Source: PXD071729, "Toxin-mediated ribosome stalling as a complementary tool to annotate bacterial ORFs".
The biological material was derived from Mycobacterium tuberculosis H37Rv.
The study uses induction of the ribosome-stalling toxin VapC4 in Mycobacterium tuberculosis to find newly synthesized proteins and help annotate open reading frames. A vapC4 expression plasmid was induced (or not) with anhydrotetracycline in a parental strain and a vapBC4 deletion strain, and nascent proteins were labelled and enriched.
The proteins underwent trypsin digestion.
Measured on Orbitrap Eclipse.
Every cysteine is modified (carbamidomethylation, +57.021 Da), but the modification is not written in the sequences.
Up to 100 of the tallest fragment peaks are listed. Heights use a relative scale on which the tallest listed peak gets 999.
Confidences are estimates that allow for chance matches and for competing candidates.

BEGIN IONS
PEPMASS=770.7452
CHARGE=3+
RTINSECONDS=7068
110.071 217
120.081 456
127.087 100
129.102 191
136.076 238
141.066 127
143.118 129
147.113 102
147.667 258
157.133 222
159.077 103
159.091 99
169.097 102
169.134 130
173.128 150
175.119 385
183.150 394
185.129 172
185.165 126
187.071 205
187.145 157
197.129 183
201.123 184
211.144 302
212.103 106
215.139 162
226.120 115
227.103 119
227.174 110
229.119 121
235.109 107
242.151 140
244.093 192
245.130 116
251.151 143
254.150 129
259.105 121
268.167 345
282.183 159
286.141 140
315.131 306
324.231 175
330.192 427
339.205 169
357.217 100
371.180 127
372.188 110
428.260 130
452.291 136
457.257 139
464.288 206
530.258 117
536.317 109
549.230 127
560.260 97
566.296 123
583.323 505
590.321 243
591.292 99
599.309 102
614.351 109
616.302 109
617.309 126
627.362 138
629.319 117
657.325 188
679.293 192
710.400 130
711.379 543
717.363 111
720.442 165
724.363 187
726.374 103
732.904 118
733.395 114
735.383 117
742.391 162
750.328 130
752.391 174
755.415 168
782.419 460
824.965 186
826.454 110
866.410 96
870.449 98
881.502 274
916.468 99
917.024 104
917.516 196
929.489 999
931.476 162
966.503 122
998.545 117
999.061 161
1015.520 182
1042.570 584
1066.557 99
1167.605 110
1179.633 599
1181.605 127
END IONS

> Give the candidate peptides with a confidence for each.
ADQYALALTAIHLFAGAPPVDR (prob. 0.99)

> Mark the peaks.
110.07 imm. H, 120.08 imm. F, 136.08 imm. Y, 159.08 a2, 175.12 y1, 187.07 b2, 226.12 int. GAP, 315.13 b3, 372.19 y3-NH3, 549.23 b5, 566.30 y5-NH3, 583.32 y5, 590.32 y11^2+, 711.38 y7, 732.90 y14^2+, 782.42 y8, 824.97 y16^2+, 881.50 y17^2+, 917.02 y18^2+, 929.49 y9, 998.55 y19^2+, 1042.57 y10, 1179.63 y11